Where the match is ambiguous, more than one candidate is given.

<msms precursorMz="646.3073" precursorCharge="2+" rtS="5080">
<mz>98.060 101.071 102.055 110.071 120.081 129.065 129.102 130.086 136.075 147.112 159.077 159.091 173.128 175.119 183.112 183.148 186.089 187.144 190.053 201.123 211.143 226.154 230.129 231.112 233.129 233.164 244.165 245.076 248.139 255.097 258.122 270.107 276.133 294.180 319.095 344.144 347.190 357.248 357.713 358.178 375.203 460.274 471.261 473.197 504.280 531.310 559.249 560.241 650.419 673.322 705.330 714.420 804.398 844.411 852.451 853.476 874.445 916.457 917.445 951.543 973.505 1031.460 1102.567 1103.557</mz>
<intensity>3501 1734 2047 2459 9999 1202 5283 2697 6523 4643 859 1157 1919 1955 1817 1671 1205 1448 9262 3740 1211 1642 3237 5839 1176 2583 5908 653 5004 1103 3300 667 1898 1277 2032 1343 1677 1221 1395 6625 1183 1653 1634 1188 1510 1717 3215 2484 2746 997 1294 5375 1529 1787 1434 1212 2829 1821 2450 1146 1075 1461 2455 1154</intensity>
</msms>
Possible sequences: {"[Acetyl]-M[Oxidation]EVDEVALAEK": "almost certain"}
PTMs: acetylation on the N-terminus and oxidation on M1
Molecular formula: C54H90N12O22S
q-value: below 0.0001
Taxon: Mytilus edulis
Neutral mass: 1290.600 Da
Residues whose order the peaks leave open: D4-V6, A9-E10
Fragment matches: 147.112 -> y(1)+, 347.190 -> y(3)+, 460.274 -> y(4)+, 531.310 -> y(5)+, 874.445 -> y(8)+, 973.505 -> y(9)+, 1102.567 -> y(10)+, 190.053 -> b(1)+, 319.095 -> b(2)+, 129.102 -> y(1)-H2O+, 130.086 -> y(1)-NH3+, 255.097 -> b(2)-CH4SO+, 102.055 -> immonium E

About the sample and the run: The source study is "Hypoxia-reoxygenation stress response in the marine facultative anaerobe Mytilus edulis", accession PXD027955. Sample source (organism): Mytilus edulis. The study tests how isolated mitochondria of the blue mussel respond to acute hypoxia-reoxygenation stress (10 min anoxia then 15 min reoxygenation) compared with normoxic controls. Enriched mitochondrial phosphoproteins were analysed by label-free LC-MS/MS in five biological replicates per condition. Sample details: material: digestive gland mitochondria; extract: phosphoprotein enrichment; treatment: normoxic control. Proteins were proteolysed with trypsin. Data acquired on Q Exactive.